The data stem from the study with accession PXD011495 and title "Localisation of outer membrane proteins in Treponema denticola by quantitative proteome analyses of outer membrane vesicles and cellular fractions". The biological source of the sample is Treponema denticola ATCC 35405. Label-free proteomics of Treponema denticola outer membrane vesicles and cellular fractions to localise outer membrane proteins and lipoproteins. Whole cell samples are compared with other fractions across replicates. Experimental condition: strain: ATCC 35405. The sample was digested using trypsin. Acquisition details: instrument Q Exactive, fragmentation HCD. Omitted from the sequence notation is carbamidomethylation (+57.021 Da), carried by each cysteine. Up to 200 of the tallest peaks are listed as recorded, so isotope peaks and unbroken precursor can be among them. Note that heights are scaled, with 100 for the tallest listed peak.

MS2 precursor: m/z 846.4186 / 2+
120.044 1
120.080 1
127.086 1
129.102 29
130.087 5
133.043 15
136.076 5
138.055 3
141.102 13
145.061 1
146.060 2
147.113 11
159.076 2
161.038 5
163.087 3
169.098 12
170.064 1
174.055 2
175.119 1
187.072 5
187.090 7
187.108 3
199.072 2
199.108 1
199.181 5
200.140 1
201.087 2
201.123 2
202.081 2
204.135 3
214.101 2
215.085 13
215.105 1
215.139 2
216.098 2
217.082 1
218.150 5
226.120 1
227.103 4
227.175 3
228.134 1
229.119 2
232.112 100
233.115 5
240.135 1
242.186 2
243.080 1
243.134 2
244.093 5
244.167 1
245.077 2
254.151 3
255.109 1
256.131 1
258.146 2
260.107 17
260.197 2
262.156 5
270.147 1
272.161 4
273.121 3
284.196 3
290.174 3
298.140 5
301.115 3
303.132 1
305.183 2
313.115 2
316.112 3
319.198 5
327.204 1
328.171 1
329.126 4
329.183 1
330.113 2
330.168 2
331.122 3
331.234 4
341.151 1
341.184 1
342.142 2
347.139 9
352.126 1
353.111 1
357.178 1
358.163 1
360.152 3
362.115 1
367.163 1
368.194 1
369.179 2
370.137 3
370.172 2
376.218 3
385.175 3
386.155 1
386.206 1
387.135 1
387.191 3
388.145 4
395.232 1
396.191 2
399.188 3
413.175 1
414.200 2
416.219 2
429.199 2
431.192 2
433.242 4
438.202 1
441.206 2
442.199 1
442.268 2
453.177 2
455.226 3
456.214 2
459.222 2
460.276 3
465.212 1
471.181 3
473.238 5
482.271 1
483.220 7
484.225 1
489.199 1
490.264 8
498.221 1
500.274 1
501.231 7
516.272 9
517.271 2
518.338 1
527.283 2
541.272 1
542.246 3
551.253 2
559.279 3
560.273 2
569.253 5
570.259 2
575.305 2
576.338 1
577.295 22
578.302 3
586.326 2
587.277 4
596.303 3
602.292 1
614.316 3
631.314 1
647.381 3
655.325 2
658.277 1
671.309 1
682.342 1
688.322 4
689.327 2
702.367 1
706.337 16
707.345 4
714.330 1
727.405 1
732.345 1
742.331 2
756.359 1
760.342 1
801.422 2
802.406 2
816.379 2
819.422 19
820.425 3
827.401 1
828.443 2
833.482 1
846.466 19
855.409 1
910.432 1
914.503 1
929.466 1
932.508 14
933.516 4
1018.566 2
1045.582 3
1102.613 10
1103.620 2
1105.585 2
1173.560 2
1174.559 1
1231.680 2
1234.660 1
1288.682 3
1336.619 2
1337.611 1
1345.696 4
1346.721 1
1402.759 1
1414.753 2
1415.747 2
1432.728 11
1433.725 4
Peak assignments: y1 +K (147.113), y2 +A (218.150), y3 +T (319.198), y4 +N (433.242), y5 +G (490.264), y6 +S (577.295), y7 +E (706.337), y8 +I (819.422), y9 +I (932.508), y10 +L (1045.582), y11 +G (1102.613), y13 +GE (1288.682), y14 +G (1345.696), y15 +S (1432.728), b2 +CV (260.107), b3 +S (347.139), y1-H2O (129.102), y1-NH3 (130.087), y2-H2O (200.140), y2-NH3 (201.123), y4-NH3 (416.219), y5-NH3 (473.238), y6-H2O (559.279), y6-NH3 (560.273), y7-H2O (688.322), y9-H2O (914.503), b3-H2O (329.126), b9-H2O (855.409), a1 (133.043), a2 (232.112), int. SG (145.061), int. GE-CO (159.076), int. VS-H2O (169.098), int. GE (187.072), int. VS (187.108), int. ES-H2O (199.072), int. LI-CO (199.181), int. SGG (202.081), int. IE-CO (215.139), int. NT (216.098), int. ES (217.082), int. LI (227.175), int. IE (243.134), int. GGE (244.093), int. GNT-H2O (255.109), int. GNT (273.121), int. GLI (284.196), int. GGEG (301.115), int. IES (330.168), int. GEGL (357.178), int. SGNT (360.152), int. IESG (387.191), int. ESGN (388.145), a2 13C (233.115), y6 13C (578.302), y7-H2O 13C (689.327), y7 13C (707.345), y8 13C (820.425), y9 13C (933.516), y11 13C (1103.620), y15 13C (1433.725)
Proposed sequence: CVSGGEGLIIESGNTAK, probability 99%
Molecular formula: C69H118N20O27S | Monoisotopic mass: 1690.8196 Da | Precursor mass error: +1.8 ppm | Explained intensity: 58% | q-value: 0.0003 | Protein match: TldD/PmbA family protein (TDE_1292, Q73N63) | Organism: Treponema denticola | Measured neutral mass: 1690.823 Da